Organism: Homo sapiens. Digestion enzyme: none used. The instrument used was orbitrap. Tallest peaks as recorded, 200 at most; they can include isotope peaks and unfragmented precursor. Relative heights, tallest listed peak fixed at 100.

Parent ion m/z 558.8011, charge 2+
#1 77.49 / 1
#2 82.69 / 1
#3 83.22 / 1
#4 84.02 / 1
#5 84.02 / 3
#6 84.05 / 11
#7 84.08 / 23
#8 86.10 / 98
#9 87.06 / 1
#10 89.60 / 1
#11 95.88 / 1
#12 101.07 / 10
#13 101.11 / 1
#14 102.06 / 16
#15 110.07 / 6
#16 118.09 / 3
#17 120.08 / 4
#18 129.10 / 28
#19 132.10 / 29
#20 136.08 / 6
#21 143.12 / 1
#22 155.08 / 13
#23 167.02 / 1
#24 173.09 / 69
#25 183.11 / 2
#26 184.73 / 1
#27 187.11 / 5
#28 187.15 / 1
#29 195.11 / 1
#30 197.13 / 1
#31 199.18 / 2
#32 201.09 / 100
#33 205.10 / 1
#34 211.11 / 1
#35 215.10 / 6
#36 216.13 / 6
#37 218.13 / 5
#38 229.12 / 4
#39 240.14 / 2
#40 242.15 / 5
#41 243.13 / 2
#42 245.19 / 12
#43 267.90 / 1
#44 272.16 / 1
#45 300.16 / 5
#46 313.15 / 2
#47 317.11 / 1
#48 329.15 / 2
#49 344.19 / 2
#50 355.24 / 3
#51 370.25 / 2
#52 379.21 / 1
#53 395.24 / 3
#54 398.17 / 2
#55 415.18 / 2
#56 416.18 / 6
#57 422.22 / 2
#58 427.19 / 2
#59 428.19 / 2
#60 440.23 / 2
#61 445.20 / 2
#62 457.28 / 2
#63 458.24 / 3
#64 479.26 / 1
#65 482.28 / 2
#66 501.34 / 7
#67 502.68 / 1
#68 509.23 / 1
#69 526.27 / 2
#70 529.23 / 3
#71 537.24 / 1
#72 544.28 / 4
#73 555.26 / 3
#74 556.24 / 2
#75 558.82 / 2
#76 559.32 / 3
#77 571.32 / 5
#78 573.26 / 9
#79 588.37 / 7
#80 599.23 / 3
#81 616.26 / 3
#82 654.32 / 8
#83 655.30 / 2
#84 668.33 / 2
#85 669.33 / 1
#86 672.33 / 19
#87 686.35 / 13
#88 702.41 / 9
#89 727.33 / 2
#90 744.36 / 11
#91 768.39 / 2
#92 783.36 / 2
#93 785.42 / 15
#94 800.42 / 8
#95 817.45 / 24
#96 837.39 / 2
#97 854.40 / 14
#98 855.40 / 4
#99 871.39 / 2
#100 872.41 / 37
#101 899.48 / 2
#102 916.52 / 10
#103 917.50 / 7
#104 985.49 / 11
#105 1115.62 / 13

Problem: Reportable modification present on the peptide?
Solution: No modification to report.

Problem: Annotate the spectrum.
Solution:
y1	132.10
y2	245.19
y4	501.34
y5	588.37
y6	702.41
y7	817.45
y8	916.52
b2	201.09
b3	300.16
b4	415.18
b5	529.23
b6	616.26
b7	744.36
b8	872.41
b9	985.49
y3-18	355.24
y7-17	800.42
y8-17	899.48
b6-17	599.23
b7-17	727.33
b8-18	854.40
a2	173.09
a3	272.16
int. VD-28	187.11
int. EV-18	211.11
int. VD	215.10
int. SK	216.13
int. EV	229.12
int. QL	242.15
int. DNS	317.11
int. VDN	329.15
int. SKQ	344.19
int. KQL	370.25
int. VDNS	416.18
int. DNSK	445.20
int. SKQL	457.28
int. NSKQ	458.24
imm. E-18	84.05
imm. K-17	84.08
imm. L/I	86.10
imm. N	87.06
imm. Q	101.07
imm. K	101.11
imm. E	102.06
b8-18+i	855.40

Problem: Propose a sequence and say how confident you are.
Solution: AEVDNSKQLI 99%